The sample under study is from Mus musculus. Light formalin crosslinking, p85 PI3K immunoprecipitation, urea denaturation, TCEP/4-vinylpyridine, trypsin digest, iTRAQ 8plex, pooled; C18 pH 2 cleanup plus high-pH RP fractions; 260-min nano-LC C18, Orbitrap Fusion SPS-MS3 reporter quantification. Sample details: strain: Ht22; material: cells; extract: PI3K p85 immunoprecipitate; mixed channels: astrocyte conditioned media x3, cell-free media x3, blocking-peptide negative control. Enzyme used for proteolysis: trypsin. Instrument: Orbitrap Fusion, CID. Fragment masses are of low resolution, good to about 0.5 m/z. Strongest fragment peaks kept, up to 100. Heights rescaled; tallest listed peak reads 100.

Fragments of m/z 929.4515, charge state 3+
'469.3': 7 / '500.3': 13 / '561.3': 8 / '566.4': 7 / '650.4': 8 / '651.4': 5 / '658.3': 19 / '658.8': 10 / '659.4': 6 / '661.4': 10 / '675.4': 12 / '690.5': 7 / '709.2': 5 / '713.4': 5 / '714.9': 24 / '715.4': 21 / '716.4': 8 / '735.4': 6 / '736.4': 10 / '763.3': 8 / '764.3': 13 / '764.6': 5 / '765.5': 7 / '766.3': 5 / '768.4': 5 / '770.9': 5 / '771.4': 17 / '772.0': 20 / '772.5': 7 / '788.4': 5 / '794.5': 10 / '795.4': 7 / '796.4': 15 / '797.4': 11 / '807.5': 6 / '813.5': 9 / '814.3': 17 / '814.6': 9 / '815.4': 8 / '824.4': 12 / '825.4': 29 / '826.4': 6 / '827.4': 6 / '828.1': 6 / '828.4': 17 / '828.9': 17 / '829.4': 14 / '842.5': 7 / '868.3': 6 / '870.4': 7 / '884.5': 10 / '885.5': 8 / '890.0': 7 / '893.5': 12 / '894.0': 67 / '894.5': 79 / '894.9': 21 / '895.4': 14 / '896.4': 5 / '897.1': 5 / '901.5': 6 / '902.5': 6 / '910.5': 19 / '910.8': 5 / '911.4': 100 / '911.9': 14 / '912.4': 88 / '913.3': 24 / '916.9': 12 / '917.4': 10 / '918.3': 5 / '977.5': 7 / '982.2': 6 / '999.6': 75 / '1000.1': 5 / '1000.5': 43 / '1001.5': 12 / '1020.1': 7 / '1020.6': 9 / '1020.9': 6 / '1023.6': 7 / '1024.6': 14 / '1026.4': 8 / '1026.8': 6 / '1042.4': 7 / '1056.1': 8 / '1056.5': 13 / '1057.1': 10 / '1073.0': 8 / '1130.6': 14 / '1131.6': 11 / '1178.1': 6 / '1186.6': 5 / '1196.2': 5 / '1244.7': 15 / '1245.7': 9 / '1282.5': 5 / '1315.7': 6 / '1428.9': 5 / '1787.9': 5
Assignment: (+304.21)-EQQN(+0.98)AFYEILN(+0.98)MPNLNEEQR
Posterior probability: 0.45
Competing matches: (+304.21)-EQ(+0.98)QNAFYEILN(+0.98)MPNLNEEQR (0.10); (+304.21)-EQQ(+0.98)NAFYEILN(+0.98)MPNLNEEQR (0.10); (+304.21)-EQQN(+0.98)AFYEILNMPNLNEEQR with an M+1 precursor (0.05)
Observed mass: 2785.333 Da
Peaks accounted for, taking the likeliest candidate:
mz,ion
500.3,y8++
561.3,y4
658.3,y5-NH3 or b8++
675.4,y5
690.5,b3
736.4,y12++
771.4,b10++ or y6-NH3
828.9,b11++
884.5,y7-H2O
894.5,b12++
902.5,y7
999.6,y8
1000.1,b14++
1023.6,b6
1056.5,b15++
1130.6,y9
1131.6,y9 13C
1178.1,b17++
1186.6,b7
1315.7,b8
1428.9,b9
1787.9,b12